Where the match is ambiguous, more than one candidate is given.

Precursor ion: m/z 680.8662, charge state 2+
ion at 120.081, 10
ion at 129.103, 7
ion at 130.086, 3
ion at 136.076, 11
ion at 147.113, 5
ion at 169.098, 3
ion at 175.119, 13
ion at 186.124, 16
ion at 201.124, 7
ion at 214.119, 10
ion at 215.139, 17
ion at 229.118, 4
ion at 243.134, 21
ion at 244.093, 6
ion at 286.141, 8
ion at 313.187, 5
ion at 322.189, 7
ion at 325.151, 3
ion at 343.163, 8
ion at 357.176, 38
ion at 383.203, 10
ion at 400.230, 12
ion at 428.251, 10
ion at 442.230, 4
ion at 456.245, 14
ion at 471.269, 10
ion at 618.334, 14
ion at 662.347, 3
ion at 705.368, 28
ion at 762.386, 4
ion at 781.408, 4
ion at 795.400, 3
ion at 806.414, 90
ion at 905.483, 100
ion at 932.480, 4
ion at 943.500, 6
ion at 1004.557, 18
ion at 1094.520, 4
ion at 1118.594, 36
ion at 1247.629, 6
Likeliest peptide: IQ[+0.9840]NVVTSFAPQR (0.99)
Formula: C60H97N17O19 | Protein: Laminin subunit beta-2 (LAMB2, P55268) | Taxon: Homo sapiens | Stretches of unproven order: P10-Q11
Assignments:
120.081 Imm-F
169.098 int. AP
175.119 y1
186.124 int. NV-CO
201.124 int. VT
214.119 int. NV
215.139 a2
243.134 b2
244.093 int. Q[+0.9840]N
313.187 int. NVV
343.163 int. Q[+0.9840]NV
357.176 b3
383.203 y3-NH3
400.230 y3
428.251 a4
442.230 int. Q[+0.9840]NVV
456.245 b4
471.269 y4
618.334 y5
705.368 y6
806.414 y7
905.483 y8
1004.557 y9
1118.594 y10
1247.629 y11

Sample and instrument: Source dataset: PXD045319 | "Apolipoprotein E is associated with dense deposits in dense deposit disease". The specimen is from Homo sapiens. Sample conditions: material: laser-microdissected glomeruli (FFPE kidney biopsy). The protein sample was treated with trypsin for digestion.